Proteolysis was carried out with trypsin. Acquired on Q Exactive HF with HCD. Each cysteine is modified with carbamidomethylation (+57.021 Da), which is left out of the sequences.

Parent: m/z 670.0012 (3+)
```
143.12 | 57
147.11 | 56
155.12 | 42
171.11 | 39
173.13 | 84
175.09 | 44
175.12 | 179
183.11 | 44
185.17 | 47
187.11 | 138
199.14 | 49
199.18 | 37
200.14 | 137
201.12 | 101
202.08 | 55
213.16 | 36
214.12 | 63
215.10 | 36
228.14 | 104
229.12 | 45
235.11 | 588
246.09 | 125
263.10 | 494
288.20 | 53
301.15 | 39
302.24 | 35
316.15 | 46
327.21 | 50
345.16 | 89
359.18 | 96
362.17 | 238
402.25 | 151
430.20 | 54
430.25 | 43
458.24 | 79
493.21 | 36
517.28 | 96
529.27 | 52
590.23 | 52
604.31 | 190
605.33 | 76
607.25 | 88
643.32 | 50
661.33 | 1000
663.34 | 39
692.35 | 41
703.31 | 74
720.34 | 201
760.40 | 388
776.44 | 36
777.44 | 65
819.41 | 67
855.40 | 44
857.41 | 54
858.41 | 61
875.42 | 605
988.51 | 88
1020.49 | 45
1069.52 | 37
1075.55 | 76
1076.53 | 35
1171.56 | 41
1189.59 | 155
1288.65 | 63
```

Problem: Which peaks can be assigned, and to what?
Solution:
661.33 → y6
875.42 → y8
235.11 → a2
263.10 → b2
760.40 → y7
362.17 → b3
720.34 → b6
604.31 → y5
175.12 → y1
1189.59 → y11
402.25 → y3
187.11 → internal DV-CO
200.14 → internal NI-CO
246.09 → internal MN
228.14 → internal NI
201.12 → internal SL
359.18 → internal MNI
345.16 → internal VMN
988.51 → y9
607.25 → b5
173.13 → internal SL-CO
458.24 → internal VMNI
1075.55 → y10
703.31 → b6-NH3
819.41 → b7
214.12 → internal VN
1288.65 → y12
202.08 → internal NS
430.20 → internal NSLD
857.41 → y8-H2O
288.20 → y2
590.23 → b5-NH3
529.27 → y10-H2O(2+)
643.32 → y6-H2O
327.21 → internal NIV
185.17 → internal IV-CO
316.15 → internal SLD
229.12 → internal LD
1020.49 → b9
183.11 → internal SL-H2O
692.35 → a6
1171.56 → y11-H2O
301.15 → internal VNS
215.10 → internal DV
493.21 → b4
213.16 → internal IV

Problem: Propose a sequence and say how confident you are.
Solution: DFVMNIVNSLDVGSDNIR (99%)